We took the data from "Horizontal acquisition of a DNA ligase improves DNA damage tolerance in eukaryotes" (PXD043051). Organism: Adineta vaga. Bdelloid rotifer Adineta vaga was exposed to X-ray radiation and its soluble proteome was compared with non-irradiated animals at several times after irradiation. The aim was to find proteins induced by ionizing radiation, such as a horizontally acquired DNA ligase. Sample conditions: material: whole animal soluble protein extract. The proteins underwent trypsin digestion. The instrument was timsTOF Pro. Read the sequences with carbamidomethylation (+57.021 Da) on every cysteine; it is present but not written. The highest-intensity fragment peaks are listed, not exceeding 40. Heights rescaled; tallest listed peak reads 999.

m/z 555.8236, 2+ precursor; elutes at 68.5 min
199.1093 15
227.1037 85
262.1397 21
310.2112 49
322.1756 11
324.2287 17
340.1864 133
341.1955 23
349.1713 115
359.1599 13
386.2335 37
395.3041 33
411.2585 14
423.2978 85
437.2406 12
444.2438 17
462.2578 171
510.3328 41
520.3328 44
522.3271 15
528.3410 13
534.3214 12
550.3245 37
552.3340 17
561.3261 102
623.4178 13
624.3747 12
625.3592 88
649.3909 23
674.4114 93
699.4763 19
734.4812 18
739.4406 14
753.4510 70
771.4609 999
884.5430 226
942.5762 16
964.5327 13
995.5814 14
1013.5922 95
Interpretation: PEIPLVLSDK
Chance of being right: 0.99
Competing matches: nothing close
Chemical formula: C51H87N11O16
Monoisotopic mass: 1109.6332 Da
Cleavages seen: 9 of 9
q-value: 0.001
Observed mass: 1109.633 Da
Peptide ends: one end was not made by the enzyme
Matched peaks: {"771.4609": "y7", "884.5430": "y8", "462.2578": "y4", "340.1864": "b3", "349.1713": "y3", "561.3261": "y5", "1013.5922": "y9", "674.4114": "y6", "625.3592": "internal PLVLSD", "423.2978": "internal IPLV", "227.1037": "b2", "753.4510": "y7-H2O", "310.2112": "internal PLV", "550.3245": "b5", "386.2335": "y7++", "649.3909": "b6", "262.1397": "y2", "324.2287": "internal IPL", "444.2438": "y4-H2O", "522.3271": "a5", "199.1093": "a2", "995.5814": "y9-H2O", "964.5327": "b9", "437.2406": "b4", "322.1756": "b3-H2O"}